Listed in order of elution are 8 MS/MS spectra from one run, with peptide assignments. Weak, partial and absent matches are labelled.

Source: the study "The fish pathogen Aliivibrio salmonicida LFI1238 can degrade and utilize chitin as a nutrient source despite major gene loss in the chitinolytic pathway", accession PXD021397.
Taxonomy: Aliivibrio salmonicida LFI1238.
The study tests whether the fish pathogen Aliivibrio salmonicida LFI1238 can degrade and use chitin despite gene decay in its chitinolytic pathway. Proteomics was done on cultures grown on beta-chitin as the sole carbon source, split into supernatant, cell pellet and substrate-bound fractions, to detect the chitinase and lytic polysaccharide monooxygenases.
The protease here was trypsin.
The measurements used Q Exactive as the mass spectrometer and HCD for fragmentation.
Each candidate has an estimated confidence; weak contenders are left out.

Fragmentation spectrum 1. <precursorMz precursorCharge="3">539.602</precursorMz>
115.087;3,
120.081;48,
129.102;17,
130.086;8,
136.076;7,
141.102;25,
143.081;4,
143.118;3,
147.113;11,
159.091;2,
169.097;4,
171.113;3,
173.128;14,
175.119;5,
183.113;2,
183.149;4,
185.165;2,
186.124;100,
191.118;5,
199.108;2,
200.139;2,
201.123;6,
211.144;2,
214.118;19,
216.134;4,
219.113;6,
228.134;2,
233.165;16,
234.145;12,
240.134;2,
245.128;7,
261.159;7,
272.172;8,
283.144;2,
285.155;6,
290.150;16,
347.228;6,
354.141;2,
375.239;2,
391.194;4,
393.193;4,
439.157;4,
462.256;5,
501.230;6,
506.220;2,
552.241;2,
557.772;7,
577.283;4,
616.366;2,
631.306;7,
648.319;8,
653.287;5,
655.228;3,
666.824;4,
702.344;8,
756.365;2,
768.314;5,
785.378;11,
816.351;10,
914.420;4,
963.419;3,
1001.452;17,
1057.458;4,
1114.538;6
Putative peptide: [+57.0215]-GVAAFLSEHADDLSK (medium, 65%); else none of these (very low, 35%)
Peak identities: 186.12 = a2 | 120.08 = imm(F) | 214.12 = b2 | 1001.45 = y9 | 129.10 = y1-H2O | 290.15 = internal AAF | 233.17 = internal FL-CO | 173.13 = internal LS-CO | 234.15 = y2 | 147.11 = y1 | 785.38 = y7 | 130.09 = y1-NH3 | 648.32 = y6 | 702.34 = y13++ | 631.31 = y11++ | 261.16 = internal FL | 557.77 = y10++ | 347.23 = y3 | 201.12 = internal LS | 285.16 = b3 | 219.11 = internal AF | 501.23 = y9++ | 1114.54 = y10 | 191.12 = internal AF-CO | 462.26 = y4 | 216.13 = y2-H2O | 393.19 = y7++ | 577.28 = y5 | 439.16 = internal HADD | 914.42 = y8 | 143.08 = internal AA | 666.82 = y12++ | 115.09 = internal AA-CO | 143.12 = internal VA-CO | 171.11 = internal VA | 354.14 = internal SEH | 183.11 = internal LS-H2O

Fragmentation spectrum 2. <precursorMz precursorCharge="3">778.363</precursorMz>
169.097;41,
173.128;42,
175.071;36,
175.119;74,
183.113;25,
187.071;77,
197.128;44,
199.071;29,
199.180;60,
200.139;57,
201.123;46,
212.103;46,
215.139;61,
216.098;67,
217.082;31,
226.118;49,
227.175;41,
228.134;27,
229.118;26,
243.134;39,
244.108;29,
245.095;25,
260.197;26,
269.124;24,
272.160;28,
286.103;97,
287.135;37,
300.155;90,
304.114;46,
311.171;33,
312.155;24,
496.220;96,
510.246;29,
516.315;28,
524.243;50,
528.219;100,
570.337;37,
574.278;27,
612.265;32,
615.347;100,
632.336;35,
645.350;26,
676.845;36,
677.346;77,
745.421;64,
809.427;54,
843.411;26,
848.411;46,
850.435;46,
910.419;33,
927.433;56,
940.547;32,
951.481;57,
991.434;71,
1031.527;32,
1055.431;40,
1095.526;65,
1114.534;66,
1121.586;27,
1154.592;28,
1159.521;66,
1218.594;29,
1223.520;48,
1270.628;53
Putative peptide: GELFGPNGPQLPAPNM[+15.9949]LM[+31.9898]MDR (very low, 20%); else GELFGPNGPQLPAPNM[+15.9949]LMM[+31.9898]DR (very low, 10%); else GELFGPNGPQLPAPNMLM[+31.9898]M[+15.9949]DR (very low, 10%); else none of these (low, 60%)
Positional isomers that this scan does not fully resolve.
Peak identities for the leading candidate: 528.22 = y8++ | 496.22 = y8-CH4SO++ | 300.16 = b3 | 187.07 = b2 | 175.12 = y1 | 991.43 = y8-CH4SO | 1159.52 = y10-CH4SO | 1223.52 = y10 | 1055.43 = y8 | 612.27 = y10++ | 272.16 = a3

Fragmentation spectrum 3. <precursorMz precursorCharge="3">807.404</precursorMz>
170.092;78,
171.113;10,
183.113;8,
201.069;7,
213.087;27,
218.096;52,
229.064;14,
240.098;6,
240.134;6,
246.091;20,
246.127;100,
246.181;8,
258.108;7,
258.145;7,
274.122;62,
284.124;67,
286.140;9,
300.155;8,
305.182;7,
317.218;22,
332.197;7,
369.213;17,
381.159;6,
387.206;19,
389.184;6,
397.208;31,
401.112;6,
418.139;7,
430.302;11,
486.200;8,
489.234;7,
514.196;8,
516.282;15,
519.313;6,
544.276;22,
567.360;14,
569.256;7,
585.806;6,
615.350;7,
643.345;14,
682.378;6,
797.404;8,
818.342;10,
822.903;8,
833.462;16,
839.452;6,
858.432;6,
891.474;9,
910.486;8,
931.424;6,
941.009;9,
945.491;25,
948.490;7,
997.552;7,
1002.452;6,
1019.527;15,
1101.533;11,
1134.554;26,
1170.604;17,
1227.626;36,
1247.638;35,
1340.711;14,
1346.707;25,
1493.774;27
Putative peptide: NMN[+0.9840]GLPDALFVIDADHEHIAVK (fairly high, 95%)
Formula: C107H166N28O34S
Theoretical neutral mass: 2419.1842 Da
Order taken from the database: N1-M2, N3-G4, P6-D7, A8-L9, H16-E17, V21-K22
Peak identities: 284.12 = internal PDA | 218.10 = a2 | 1247.64 = y11 | 397.21 = internal LPDA | 1493.77 = y13 | 1134.55 = y10 | 1346.71 = y12 | 945.49 = y17++ | 317.22 = y3 | 544.28 = internal PDALF | 246.09 = b2 | 833.46 = y7 | 1019.53 = y9 | 643.35 = internal PDALFV | 567.36 = y5 | 229.06 = b2-NH3 | 430.30 = y4 | 286.14 = internal N[+0.9840]GL | 246.18 = y2 | 300.16 = internal DAL | 514.20 = b5-NH3 | 418.14 = b4 | 948.49 = y8 | 332.20 = internal ALF | 839.45 = y15++ | 401.11 = b4-NH3

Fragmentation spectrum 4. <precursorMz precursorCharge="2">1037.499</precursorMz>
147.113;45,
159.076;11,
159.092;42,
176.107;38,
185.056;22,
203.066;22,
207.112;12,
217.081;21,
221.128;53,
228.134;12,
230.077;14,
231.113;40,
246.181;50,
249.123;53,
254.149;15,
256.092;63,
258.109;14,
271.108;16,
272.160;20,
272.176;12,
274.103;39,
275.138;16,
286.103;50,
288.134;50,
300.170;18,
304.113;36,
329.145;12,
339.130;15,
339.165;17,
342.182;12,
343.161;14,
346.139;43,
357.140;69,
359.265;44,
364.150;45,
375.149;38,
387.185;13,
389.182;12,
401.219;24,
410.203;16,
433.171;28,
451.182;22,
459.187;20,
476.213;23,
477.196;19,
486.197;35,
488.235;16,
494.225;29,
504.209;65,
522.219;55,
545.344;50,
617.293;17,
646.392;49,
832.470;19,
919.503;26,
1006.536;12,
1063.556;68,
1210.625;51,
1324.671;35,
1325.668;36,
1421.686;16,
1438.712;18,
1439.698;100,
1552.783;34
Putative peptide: FTDSAIN[+0.9840]NFGSSWTWLVK (medium, 75%); else FTDSAINN[+0.9840]FGSSWTWLVK (very low, 25%)
Positional isomers that this scan does not fully resolve.
Peak identities for the leading candidate: 1439.70 = y12 | 1063.56 = y9 | 504.21 = b5-H2O | 256.09 = internal DSA-H2O | 522.22 = b5 | 221.13 = a2 | 249.12 = b2 | 1210.63 = y10 | 286.10 = internal TDS-H2O | 288.13 = internal WT | 246.18 = y2 | 545.34 = y4 | 646.39 = y5 | 364.15 = b3 | 147.11 = y1 | 359.27 = y3 | 346.14 = b3-H2O | 159.09 = imm(W) | 231.11 = b2-H2O | 274.10 = internal DSA | 375.15 = internal TDSA | 304.11 = internal TDS | 1325.67 = y11 M+1 | 1324.67 = y11 | 1552.78 = y13 | 494.23 = a5 | 433.17 = b4-H2O | 919.50 = y7 | 401.22 = internal TWL | 451.18 = b4 | 185.06 = internal DS-H2O | 203.07 = internal DS | 217.08 = internal TD | 272.16 = internal SAI | 832.47 = y6 | 300.17 = internal WL | 617.29 = b6-H2O | 1421.69 = y12-H2O | 254.15 = internal SAI-H2O | 343.16 = internal IN[+0.9840]N | 230.08 = internal N[+0.9840]N | 387.19 = internal DSAI | 272.18 = internal WL-CO | 1006.54 = y8 | 159.08 = internal SA

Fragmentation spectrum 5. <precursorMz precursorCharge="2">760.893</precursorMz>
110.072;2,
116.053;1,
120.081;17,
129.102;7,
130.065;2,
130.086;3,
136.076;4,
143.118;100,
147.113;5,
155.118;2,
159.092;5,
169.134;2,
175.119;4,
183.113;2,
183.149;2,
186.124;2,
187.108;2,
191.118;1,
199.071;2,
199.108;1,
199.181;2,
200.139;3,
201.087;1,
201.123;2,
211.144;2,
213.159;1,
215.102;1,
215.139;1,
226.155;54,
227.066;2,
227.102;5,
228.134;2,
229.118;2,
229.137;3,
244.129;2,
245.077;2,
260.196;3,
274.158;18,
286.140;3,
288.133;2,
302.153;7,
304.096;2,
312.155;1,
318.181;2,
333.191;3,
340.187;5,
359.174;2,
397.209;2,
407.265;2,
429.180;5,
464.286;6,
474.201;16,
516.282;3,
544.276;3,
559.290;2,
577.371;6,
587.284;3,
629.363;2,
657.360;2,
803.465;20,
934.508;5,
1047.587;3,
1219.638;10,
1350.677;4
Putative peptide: [+57.0215]-IMGDLMPELGFLK (fairly high, 90%)
Formula: C69H113N15O19S2
Theoretical neutral mass: 1519.7779 Da
Order taken from the database: P7-E8
Peak identities: 143.12 = a1 | 803.47 = y7 | 274.16 = a2 | 120.08 = imm(F) | 474.20 = b4 | 1219.64 = y11 | 129.10 = y1-H2O | 302.15 = b2 | 464.29 = y4 | 577.37 = y5 | 227.10 = internal PE | 147.11 = y1 | 340.19 = internal PEL | 934.51 = y8 | 1350.68 = y12 | 260.20 = y2 | 130.09 = y1-NH3 | 544.28 = internal PELGF | 587.28 = b5 | 286.14 = internal GDL | 1047.59 = y9 | 559.29 = a5 | 318.18 = internal LGF | 359.17 = b3 | 397.21 = internal PELG | 304.10 = internal MGD | 201.12 = internal DL-CO | 657.36 = internal PELGFL | 407.27 = y3 | 229.12 = internal DL | 199.11 = internal PE-CO

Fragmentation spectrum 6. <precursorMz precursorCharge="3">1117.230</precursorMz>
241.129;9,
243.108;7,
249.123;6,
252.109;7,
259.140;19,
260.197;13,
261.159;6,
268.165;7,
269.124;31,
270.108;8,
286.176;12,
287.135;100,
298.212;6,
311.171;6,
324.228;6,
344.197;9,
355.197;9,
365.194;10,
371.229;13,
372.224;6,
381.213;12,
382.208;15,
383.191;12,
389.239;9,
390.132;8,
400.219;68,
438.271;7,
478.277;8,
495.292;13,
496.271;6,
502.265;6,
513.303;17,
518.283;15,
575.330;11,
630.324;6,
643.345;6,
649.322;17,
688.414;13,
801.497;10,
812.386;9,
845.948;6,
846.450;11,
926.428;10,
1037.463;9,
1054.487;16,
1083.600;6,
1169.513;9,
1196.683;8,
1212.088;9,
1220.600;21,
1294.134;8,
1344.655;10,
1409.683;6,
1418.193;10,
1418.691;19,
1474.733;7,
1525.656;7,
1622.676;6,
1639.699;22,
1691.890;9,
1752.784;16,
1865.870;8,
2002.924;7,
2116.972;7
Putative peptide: NTALLFTFPLINHLINNNQDQNYMEEIK selected as M+2 (high, 99%)
Formula: C150H231N39O46S
Theoretical neutral mass: 3346.6656 Da
Order taken from the database: N1-A3, P9-I11, N17-Q19, I27-K28
Peak identities: 287.14 = b3 | 400.22 = b4 | 269.12 = b3-H2O | 1639.70 = y13 | 1220.60 = y20++ | 1418.69 = y23++ M+1 | 259.14 = a3 | 513.30 = b5 | 649.32 = y5 | 1752.78 = y14 | 1054.49 = y8 | 518.28 = y4 | 382.21 = b4-H2O | 260.20 = y2 | 688.41 = internal PLINHL | 371.23 = y3-H2O | 495.29 = b5-H2O | 383.19 = b4-NH3 | 286.18 = internal TAL | 575.33 = internal PLINH | 365.19 = internal INH | 1344.66 = y22++ | 926.43 = y7 | 1418.19 = y23++ | 812.39 = y6 | 1037.46 = y8-NH3 | 1169.51 = y9 | 1212.09 = y20-NH3++ | 389.24 = y3 | 1294.13 = y21++ | 390.13 = internal MEE | 270.11 = b3-NH3 | 1865.87 = y15 | 478.28 = internal LINH | 1525.66 = y12 | 252.11 = internal NH | 243.11 = internal NQ | 2116.97 = y17 | 268.17 = internal TAL-H2O | 2002.92 = y16 | 1474.73 = y24++ | 438.27 = internal PLIN | 249.12 = internal FT | 1409.68 = y23-NH3++ | 496.27 = b5-NH3 | 298.21 = internal ALL | 324.23 = internal PLI | 643.35 = b6-NH3 | 372.22 = a4 | 1622.68 = y13-NH3 | 261.16 = internal LF

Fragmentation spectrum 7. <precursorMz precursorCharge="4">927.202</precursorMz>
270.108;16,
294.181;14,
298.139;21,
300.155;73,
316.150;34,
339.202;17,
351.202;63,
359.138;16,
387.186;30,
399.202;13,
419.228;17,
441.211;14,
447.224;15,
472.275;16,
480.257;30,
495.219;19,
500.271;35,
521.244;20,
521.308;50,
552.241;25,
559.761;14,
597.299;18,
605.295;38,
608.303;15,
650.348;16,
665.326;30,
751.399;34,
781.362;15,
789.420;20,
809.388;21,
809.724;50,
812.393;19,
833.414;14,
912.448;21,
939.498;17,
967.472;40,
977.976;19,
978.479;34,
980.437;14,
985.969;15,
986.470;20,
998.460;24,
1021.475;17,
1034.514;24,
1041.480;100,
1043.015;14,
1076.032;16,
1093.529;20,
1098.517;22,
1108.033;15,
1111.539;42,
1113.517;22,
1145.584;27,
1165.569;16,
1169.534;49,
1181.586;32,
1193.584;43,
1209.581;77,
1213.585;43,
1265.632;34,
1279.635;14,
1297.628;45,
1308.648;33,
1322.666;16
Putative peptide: GELFGPN[+0.9840]GPQLPAPNM[+15.9949]LMMDRIPLMSETEGLFGK selected as M+1 (fairly high, 85%); else none of these (very low, 15%)
Formula: C163H258N40O50S4
Theoretical neutral mass: 3703.7758 Da
Order taken from the database: G1-L3, G5-Q10, P12-A13, P14-N15, M19-D20, R21-I22, P23-L24, S26-E27, G30-L31, F32-K34
Peak identities: 300.16 = b3 | 351.20 = y3 | 521.31 = y5 | 809.72 = y21+++ M+1 | 1297.63 = y23++ | 1213.59 = y21++ | 1193.58 = y11-H2O | 1111.54 = b11 | 967.47 = y9 | 751.40 = y7 | 978.48 = y17++ M+1 | 1265.63 = y23-CH4SO++ | 1308.65 = y12 | 1181.59 = y21-CH4SO++ | 998.46 = b10 | 1034.51 = y18++ | 1098.52 = y10 | 809.39 = y21+++ | 912.45 = y16++ | 1093.53 = b11-H2O | 789.42 = y14++ | 977.98 = y17++ | 495.22 = internal PN[+0.9840]GPQ | 597.30 = y11-H2O++ | 419.23 = a4 | 339.20 = internal PQL | 270.11 = internal GPN[+0.9840] | 1076.03 = y19-CH4SO++ | 359.14 = internal PNM[+15.9949] | 650.35 = y6 | 447.22 = b4 | 608.30 = internal PN[+0.9840]GPQL | 1108.03 = y19++ | 1279.64 = b13 | 980.44 = b10-H2O

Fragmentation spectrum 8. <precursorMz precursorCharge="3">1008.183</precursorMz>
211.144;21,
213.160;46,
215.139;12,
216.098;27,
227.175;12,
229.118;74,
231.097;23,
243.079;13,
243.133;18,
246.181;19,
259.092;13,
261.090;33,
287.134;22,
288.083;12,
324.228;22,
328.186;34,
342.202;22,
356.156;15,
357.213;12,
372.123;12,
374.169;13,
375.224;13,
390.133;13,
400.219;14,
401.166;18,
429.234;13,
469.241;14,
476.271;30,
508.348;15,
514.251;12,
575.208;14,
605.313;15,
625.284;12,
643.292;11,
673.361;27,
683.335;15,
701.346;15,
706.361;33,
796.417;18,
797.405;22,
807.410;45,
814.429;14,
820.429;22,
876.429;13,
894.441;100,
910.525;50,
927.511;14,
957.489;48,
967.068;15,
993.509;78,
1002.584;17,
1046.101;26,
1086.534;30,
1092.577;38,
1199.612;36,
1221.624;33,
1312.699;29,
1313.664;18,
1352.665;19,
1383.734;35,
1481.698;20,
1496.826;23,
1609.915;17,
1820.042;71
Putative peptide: DLVTGNTILVDDGLIEMEVVSTTETEVK selected as M+2 (high, 99%)
Formula: C129H218N30O50S
Theoretical neutral mass: 3019.5159 Da
Order taken from the database: D1-L2, G5-T7, V10-G13, V27-K28
Peak identities: 894.44 = y8 | 993.51 = y9 | 229.12 = b2 | 213.16 = internal LV | 807.41 = y7 | 1092.58 = y10 | 328.19 = b3 | 1221.62 = y11 | 261.09 = internal EM | 706.36 = y6 | 476.27 = y4 | 216.10 = internal NT | 231.10 = internal TE | 797.41 = b8-NH3 | 1481.70 = y13 | 246.18 = y2 | 1352.67 = y12 | 401.17 = internal DDGL | 1313.66 = b13 | 796.42 = b8-H2O | 243.13 = internal IE | 683.34 = b7-H2O | 701.35 = b7 | 605.31 = y5 | 927.51 = b9 | 814.43 = b8 | 243.08 = internal EM-H2O | 375.22 = y3 | 876.43 = y8-H2O | 390.13 = internal EME | 374.17 = internal TGNT | 429.23 = b4 | 288.08 = internal DDG | 357.21 = y3-H2O | 227.18 = internal IL | 215.14 = internal TI | 372.12 = internal EME-H2O